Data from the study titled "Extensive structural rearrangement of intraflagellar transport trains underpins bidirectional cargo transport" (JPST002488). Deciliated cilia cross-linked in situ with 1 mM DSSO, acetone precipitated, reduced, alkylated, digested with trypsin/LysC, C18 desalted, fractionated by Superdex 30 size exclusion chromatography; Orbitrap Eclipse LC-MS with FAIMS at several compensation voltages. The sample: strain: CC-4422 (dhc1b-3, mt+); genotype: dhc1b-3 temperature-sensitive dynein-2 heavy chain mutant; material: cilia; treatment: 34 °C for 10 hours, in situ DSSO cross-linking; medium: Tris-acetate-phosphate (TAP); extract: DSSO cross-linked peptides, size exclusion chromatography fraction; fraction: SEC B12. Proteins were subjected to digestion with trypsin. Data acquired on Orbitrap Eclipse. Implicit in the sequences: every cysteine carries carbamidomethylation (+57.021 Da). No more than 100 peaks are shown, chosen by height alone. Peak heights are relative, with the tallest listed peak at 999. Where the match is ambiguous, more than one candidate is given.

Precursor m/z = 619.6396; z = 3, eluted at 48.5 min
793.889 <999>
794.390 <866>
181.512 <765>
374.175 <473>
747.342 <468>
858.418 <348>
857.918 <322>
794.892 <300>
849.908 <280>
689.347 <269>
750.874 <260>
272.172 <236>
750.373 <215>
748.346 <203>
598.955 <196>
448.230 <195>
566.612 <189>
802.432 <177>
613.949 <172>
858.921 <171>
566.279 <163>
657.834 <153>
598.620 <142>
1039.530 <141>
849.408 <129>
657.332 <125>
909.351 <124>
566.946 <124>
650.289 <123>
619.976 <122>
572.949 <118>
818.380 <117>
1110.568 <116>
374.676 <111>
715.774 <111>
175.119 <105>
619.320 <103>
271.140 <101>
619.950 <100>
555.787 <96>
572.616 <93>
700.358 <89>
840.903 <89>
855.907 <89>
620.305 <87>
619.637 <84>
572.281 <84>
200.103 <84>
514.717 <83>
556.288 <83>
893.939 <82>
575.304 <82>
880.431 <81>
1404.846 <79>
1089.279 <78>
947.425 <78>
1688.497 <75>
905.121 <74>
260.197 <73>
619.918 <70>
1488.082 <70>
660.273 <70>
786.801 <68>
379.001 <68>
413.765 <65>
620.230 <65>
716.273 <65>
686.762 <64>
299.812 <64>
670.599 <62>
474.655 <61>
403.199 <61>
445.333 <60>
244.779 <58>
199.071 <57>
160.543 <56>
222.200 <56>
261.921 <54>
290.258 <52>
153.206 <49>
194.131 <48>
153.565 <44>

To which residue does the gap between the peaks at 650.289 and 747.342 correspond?
A difference of 97.053 is observed; it matches proline (P), residue mass 97.053.

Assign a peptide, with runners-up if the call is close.
AAQSWRPLEAPSDSWR
Conf.: 99%

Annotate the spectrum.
{"175.119": "y1", "448.230": "y3", "650.289": "y5", "747.342": "y6", "374.175": "y6^2", "818.380": "y7", "947.425": "y8", "657.332": "y11^2", "750.373": "y12^2", "793.889": "y13^2", "857.918": "y14^2", "572.281": "y14^3", "271.140": "b3", "700.358": "b6", "1039.530": "b9", "1110.568": "b10", "555.787": "b10^2", "849.408": "y14-NH3^2", "619.637": "precursor^3", "200.103": "internal AQ", "374.676": "y6^2 iso1", "556.288": "b10^2 iso1", "572.616": "y14^3 iso1", "572.949": "y14^3 iso2", "619.976": "precursor^3 iso1", "620.305": "precursor^3 iso2", "657.834": "y11^2 iso1", "748.346": "y6 iso1", "750.874": "y12^2 iso1", "794.390": "y13^2 iso1", "794.892": "y13^2 iso2", "858.418": "y14^2 iso1", "858.921": "y14^2 iso2"}
Another precursor seems to contribute: M(ox)FDRDGNGFINADELK [z=3] - y2 260.197, y5 575.304, y6 689.347, y7 802.432, b8 909.351